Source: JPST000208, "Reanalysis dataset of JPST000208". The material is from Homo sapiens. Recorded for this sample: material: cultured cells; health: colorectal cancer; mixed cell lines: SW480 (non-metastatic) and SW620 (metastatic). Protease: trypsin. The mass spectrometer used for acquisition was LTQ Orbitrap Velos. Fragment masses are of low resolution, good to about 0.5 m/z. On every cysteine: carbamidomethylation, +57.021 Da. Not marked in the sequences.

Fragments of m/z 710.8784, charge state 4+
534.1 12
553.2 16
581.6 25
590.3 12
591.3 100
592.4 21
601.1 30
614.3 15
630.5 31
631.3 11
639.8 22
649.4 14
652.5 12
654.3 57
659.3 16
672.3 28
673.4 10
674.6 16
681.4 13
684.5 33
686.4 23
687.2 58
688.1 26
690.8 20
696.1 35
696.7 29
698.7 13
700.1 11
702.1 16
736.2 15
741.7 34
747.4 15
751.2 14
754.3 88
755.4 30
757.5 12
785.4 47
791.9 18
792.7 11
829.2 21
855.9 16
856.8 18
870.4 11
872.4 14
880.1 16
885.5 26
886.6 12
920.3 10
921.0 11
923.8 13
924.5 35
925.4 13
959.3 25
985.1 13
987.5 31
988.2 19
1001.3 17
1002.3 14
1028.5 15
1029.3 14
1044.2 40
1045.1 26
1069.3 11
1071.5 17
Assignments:
* 591.3 = y6
* 592.4 = y6 isotope
* 654.3 = b6-H2O
* 672.3 = b6
* 673.4 = b6 isotope
* 686.4 = b12++ or y18+++
* 754.3 = y7
* 755.4 = y7 isotope
* 785.4 = b7
* 791.9 = y14++
* 829.2 = b14++
* 855.9 = y15++
* 872.4 = b8
* 885.5 = b15++
* 924.5 = y9
* 925.4 = y9 isotope
* 985.1 = y17++
* 987.5 = b17++
* 1028.5 = y18++
* 1044.2 = b18++
* 1071.5 = y10
Matches:
#1 IDRTDAISEEKLREIFGLYGQTTGK	99%
Modified residues: none
Molecular formula: C124H202N34O42
Monoisotopic mass: 2839.4716 Da
Share of listed intensity explained: 45%
Cleavages seen: 11 of 24
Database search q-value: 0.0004
Taxon: Homo sapiens